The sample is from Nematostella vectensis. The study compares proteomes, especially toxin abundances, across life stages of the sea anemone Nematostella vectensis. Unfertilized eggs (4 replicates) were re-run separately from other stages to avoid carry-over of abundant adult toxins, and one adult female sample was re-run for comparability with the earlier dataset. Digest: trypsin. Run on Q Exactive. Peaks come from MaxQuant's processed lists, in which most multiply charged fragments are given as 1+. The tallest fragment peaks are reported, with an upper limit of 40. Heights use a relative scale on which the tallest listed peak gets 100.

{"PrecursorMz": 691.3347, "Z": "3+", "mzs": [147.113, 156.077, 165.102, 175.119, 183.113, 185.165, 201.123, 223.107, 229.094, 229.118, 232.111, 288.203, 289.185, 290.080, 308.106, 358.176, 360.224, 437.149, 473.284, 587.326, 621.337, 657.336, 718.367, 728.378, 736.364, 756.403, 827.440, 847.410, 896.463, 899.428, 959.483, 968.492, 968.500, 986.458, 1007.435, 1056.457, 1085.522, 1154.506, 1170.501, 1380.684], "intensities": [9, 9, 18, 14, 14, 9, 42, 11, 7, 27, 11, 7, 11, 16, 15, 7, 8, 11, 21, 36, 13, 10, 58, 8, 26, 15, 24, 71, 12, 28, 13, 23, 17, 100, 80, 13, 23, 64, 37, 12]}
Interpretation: KHDIYVAC(+57.02)VSYDNFAAAK (prob. 0.99)
Calculated mass: 2070.9833 Da
Error: -0.5 ppm
Cleavages seen: 11 of 17
Taxon: Nematostella vectensis
Precursor neutral mass: 2070.982 Da
Identified fragments:
  147.113 y(1)
  289.185 y(3)
  360.224 y(4)
  621.337 y(6)
  736.364 y(7)
  899.428 y(8)
  986.458 y(9)
  1085.522 y(10)
  657.336 b(5)
  756.403 b(6)
  827.440 b(7)
  201.123 y(2)-NH3